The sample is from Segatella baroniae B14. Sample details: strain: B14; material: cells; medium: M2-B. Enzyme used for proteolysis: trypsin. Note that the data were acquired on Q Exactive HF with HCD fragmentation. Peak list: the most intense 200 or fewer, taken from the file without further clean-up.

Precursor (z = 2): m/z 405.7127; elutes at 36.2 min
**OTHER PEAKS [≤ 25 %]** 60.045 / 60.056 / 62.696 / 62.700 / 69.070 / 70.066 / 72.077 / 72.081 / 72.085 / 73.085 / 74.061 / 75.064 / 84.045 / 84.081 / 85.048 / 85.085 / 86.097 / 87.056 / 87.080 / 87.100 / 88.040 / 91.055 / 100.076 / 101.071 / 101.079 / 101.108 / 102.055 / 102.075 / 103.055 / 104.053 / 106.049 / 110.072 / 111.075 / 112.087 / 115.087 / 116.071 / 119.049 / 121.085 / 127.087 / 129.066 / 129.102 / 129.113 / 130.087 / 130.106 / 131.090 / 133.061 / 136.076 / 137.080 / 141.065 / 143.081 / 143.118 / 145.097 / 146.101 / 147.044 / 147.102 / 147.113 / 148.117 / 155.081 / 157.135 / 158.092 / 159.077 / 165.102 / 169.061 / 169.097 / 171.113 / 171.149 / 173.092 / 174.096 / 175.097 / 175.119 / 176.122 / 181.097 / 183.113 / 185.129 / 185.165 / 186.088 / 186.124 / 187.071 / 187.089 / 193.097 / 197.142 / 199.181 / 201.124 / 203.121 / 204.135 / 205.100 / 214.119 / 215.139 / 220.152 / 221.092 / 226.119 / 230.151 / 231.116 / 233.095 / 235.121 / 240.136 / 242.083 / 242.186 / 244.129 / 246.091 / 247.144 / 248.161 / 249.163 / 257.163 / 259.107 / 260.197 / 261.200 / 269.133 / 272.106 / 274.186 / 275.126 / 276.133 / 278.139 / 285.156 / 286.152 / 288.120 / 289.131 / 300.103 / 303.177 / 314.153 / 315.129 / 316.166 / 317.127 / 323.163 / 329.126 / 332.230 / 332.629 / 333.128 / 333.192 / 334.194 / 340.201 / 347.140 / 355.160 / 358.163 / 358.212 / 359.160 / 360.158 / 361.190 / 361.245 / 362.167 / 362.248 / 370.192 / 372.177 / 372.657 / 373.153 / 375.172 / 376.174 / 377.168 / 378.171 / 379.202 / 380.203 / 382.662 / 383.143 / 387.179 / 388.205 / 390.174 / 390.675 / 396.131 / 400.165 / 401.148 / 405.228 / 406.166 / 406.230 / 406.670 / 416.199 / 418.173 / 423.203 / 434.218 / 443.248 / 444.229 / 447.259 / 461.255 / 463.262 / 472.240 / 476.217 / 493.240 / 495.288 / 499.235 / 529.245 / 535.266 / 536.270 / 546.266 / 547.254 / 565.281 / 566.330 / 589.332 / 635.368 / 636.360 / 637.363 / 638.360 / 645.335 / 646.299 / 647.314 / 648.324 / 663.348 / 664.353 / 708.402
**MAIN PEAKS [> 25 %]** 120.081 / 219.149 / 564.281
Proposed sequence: FVANMTK
Match confidence: 99%
PTMs: none | Elemental formula: C36H59N9O10S | Monoisotopic mass: 809.4106 Da | Precursor mass error: +0.4 ppm | Intensity explained: 59% | Bonds covered: 6 of 6 | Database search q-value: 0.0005 | Species: Segatella baroniae | Observed mass: 809.411 Da | Order not shown by the fragments: none
Marked peaks:
ion	m/z
immonium F	120.08
a(2)	219.15
y(5)	564.28
immonium V	72.08
y(2)	248.16
y(1)-H2O	129.10
immonium T	74.06
y(1)	147.11
int AN	186.09
immonium K-NH3	84.08
b(2)	247.14
y(3)	379.20
y(6)	663.35
y(5) M+1	565.28
y(1)-NH3	130.09
immonium F M+1	121.09
a(2) M+1	220.15
y(4)	493.24
int ANM	317.13
immonium M	104.05
int ANMT	418.17
y(2)-H2O	230.15
int VAN	285.16
int MT	233.10
y(5)-H2O	546.27
y(5)-NH3	547.25
y(6) M+1	664.35
int NM	246.09
int AN-CO	158.09
y(4)-NH3	476.22
immonium T M+1	75.06
b(6)-H2O	646.30
y(1) M+1	148.12
immonium V M+1	73.09
int VA	171.11
y(2) M+1	249.16
int VA-CO	143.12
y(3)-H2O	361.19
int MT-CO	205.10
int NMT	347.14
y(3) M+1	380.20
immonium N	87.06
immonium K-NH3 M+1	85.09
y(1)-H2O M+1	130.11
immonium K	101.11
int VANM	416.20
int NMT-H2O	329.13
int AN M+1	187.09
y(6)-H2O	645.34
y(1)-NH3 M+1	131.09